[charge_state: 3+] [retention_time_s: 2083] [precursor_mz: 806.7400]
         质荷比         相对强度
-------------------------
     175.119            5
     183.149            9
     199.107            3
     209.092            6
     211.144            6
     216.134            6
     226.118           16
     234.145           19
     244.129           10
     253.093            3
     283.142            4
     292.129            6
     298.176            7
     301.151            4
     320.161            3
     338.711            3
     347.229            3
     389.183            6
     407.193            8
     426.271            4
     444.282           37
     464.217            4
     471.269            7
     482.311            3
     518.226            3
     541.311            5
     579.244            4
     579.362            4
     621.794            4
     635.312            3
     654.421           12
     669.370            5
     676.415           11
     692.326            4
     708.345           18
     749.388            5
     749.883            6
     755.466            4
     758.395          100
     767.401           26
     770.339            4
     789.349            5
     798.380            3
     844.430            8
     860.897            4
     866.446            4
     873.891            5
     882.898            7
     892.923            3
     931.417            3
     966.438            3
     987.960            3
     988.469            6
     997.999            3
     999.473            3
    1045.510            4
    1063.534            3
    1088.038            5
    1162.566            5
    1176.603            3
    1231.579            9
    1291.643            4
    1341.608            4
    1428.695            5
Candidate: DKYQVNNKHDEEYTPLPLSK - secure
Modified residues: none
Chemical formula: C107H164N28O36
Monoisotopic mass: 2417.1863 Da
Bonds covered: 11 of 19
Protein match: Phospholipase A and acyltransferase 3 (Plaat3, Q8R3U1)
Organism: Mus musculus
Precursor neutral mass: 2417.198 Da
Stretches of unproven order: D1-K2, Q4-K8, E11-Y13, S19-K20
Ions assigned: 216.134: a2+; 226.118: b2-H2O+; 234.145: y2+; 244.129: b2+; 298.176: internal PLS; 347.229: y3+; 389.183: b3-H2O+; 407.193: b3+; 426.271: y4-H2O+; 444.282: y4+; 518.226: b4-NH3+; 621.794: b10++; 654.421: y6+; 755.466: y7+; 873.891: b14-H2O++; 882.898: b14++; 931.417: b15++; 987.960: b16++; 988.469: b16++ 13C; 997.999: y17-NH3++; 1088.038: y18++; 1176.603: y10+; 1291.643: y11+; 1428.695: y12+

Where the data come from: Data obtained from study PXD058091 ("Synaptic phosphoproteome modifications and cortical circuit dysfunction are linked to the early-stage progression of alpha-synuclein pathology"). Species of origin: Mus musculus. Sample conditions: strain: C57; material: sensorimotor cortex homogenate; treatment: alpha-synuclein preformed fibrils; time: 3 months post-injection; extract: phosphopeptide enrichment (PolyMAC). The protease here was trypsin. The peptide ions were fragmented by HCD; the mass spectrometer was Orbitrap Fusion Lumos.